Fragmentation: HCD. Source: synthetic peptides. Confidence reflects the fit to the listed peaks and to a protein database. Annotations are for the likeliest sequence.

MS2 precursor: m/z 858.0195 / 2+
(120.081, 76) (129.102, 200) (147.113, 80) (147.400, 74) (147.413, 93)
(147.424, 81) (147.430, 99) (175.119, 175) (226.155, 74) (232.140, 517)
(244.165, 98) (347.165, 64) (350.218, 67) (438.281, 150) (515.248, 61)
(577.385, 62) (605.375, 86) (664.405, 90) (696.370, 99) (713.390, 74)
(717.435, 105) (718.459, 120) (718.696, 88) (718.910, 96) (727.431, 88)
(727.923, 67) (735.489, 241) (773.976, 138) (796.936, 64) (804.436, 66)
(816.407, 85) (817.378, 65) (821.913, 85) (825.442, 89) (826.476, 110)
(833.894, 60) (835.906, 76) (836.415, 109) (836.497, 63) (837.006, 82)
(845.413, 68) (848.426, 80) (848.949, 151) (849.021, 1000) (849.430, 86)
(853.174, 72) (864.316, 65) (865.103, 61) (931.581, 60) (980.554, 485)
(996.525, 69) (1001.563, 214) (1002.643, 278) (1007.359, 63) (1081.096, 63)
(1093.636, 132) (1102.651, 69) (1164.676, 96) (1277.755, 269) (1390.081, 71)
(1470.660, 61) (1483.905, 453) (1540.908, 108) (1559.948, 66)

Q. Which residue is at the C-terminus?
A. Arginine (R).

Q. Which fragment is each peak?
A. 175.119 = y1, 232.140 = y2, 713.390 = y7, 826.476 = y8, 980.554 = y10, 1093.636 = y11, 1164.676 = y12, 1277.755 = y13, 717.435 = y14++, 773.976 = y15++, 438.281 = b4, 735.489 = b7, 1002.643 = b10, 1483.905 = b15, 1540.908 = b16, 696.370 = y7-NH3, 605.375 = b6-NH3, 718.459 = b7-NH3, 849.021 = prec-H2O++

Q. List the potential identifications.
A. APLRLALPGLPAALEGR
Est. probability: 0.99
Could also be: none close